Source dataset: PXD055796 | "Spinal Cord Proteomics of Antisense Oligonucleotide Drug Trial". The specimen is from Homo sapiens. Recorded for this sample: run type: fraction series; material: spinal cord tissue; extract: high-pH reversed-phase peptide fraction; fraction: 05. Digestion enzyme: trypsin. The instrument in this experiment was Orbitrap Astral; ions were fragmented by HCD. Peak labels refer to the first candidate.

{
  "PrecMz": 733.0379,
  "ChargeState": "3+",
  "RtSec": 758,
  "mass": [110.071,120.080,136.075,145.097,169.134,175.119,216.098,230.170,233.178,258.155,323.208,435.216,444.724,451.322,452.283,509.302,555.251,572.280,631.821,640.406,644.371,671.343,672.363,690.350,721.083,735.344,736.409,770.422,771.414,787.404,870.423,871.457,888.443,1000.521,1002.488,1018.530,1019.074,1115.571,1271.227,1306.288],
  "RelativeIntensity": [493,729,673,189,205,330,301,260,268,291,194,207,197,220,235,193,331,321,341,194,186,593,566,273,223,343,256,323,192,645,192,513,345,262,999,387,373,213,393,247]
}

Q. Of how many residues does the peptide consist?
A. Residues: 16.

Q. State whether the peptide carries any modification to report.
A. Yes: a TMTpro tag on the N-terminus and oxidation on M15.

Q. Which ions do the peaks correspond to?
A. {"175.119": "y1", "735.344": "y6", "452.283": "b1", "509.302": "b2", "672.363": "b3", "787.404": "b4", "888.443": "b5", "1002.488": "b6", "1115.571": "b7", "258.155": "y2-CH4SO", "572.280": "y5-CH4SO", "671.343": "y6-CH4SO", "1018.530": "y9-CH4SO", "870.423": "b5-H2O", "644.371": "a3", "216.098": "int. TN", "120.080": "imm F", "136.075": "imm Y"}

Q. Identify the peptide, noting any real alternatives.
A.
* (+304.21)-FGYDTNLFTVVQGEM(+15.99)R (99%)